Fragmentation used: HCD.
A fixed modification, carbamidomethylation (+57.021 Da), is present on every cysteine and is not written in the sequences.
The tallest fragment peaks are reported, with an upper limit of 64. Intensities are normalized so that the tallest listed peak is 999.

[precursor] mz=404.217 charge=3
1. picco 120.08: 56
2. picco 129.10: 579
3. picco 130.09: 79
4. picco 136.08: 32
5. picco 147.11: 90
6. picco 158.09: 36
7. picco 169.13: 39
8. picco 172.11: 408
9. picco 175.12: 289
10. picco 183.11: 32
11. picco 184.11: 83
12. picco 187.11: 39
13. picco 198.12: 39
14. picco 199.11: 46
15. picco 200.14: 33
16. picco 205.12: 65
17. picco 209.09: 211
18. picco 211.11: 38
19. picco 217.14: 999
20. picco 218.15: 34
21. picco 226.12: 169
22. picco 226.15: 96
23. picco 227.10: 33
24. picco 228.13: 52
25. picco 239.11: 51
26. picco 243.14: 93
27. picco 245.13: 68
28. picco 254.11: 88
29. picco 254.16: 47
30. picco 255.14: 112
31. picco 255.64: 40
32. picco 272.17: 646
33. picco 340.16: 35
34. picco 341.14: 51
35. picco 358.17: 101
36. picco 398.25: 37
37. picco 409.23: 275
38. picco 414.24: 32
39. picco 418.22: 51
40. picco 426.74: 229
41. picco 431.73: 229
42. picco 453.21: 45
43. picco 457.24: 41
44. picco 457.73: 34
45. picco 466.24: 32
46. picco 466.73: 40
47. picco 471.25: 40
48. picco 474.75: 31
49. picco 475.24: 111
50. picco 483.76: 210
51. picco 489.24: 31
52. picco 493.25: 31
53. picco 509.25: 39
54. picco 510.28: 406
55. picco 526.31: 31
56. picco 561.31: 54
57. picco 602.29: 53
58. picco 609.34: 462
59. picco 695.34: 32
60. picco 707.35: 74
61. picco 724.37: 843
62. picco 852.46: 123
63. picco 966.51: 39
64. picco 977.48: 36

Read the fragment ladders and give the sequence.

In neutral form, the 3+ precursor at m/z 404.217 has a mass of 1209.629 Da.

y series, C-terminal residue first, counted from water plus a proton (19.018):
y1 175.12: +156.10 = R
y2 272.17: +97.05 = P
y3 409.23: +137.06 = H
y4 510.28: +101.05 = T
y5 609.34: +99.06 = V
y6 724.37: +115.03 = D
y7 852.46: +128.09 = K
y8 966.51: +114.05 = N
Remaining mass between the last y ion and MH+: 244.13 = a gap (could be F + P, or L/I + M, in either order)

b series, N-terminal end first, starting from the mass of a proton (1.007):
b2 245.13: +244.12 = a gap (could be F + P, or L/I + M, in either order)
b? 602.29: +357.16 = a gap (residues unknown)

Reading, N- to C-terminus: <gap 244.12>NKDVTHPR (unresolved stretches are given as masses).

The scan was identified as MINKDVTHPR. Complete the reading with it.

MI accounts for the 244.12 gap (calc. 244.125).
Peptide mass: 1209.629 Da (calculated).

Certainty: 99%
Peak labels: 217.14: a2; 724.37: y6; 272.17: y2; 609.34: y5; 510.28: y4; 175.12: y1; 409.23: y3; 426.74: y7²⁺; 483.76: y8²⁺; 852.46: y7; 255.14: y2-NH3; 475.24: y8-NH3²⁺; 358.17: int. NKD; 243.14: int. NK; 707.35: y6-NH3; 245.13: b2; 205.12: y3²⁺; 602.29: b5; 228.13: int. IN; 239.11: int. TH; 418.22: y7-NH3²⁺; 254.16: y2-H2O; 453.21: int. DVTH; 457.24: int. NKDV; 471.25: int. INKD; 255.64: y4²⁺; 966.51: y8; 158.09: y1-NH3; 200.14: int. IN-CO; 474.75: y8-H2O²⁺; 493.25: y4-NH3